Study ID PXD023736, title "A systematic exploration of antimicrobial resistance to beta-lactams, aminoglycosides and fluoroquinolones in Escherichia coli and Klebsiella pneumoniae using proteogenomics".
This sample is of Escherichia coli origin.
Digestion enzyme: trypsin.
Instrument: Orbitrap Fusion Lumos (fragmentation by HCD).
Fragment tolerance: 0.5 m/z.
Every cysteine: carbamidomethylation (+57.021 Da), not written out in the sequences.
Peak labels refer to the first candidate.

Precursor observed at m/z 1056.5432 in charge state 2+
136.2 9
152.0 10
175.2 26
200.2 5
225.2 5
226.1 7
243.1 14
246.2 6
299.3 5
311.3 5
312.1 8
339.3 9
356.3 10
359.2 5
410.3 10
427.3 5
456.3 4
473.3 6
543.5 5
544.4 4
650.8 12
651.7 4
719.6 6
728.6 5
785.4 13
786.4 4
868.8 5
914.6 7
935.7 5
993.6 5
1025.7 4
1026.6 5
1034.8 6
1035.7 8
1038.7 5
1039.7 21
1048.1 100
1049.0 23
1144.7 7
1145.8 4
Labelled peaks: 175.2 (y1+ +R); 246.2 (y2+ +A); 359.2 (y3+ +I); 473.3 (y4+ +N); 544.4 (y5+ +A); 785.4 (y7+ +QL); 914.6 (y8+ +E); 1144.7 (y10+ +TE); 650.8 (y11++ +R); 935.7 (y16++); 243.1 (b2+ +QN); 356.3 (b3+ +L); 427.3 (b4+ +A); 456.3 (y4-NH3+); 1025.7 (y9-H2O+); 1026.6 (y9-NH3+); 225.2 (b2-H2O+); 226.1 (b2-NH3+); 339.3 (b3-NH3+); 410.3 (b4-NH3+); 786.4 (y7+ M+1); 1145.8 (y10+ M+1)
Interpretation: QNLAQQERTEEQLANIAR
Est. probability: 0.99
Could also be: none close
PTMs: none | Calculated mass: 2111.0719 Da | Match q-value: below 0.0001 | Protein: Transketolase 1 (tktA, P27302) | Protein positions: 521-538 | Organism: Escherichia coli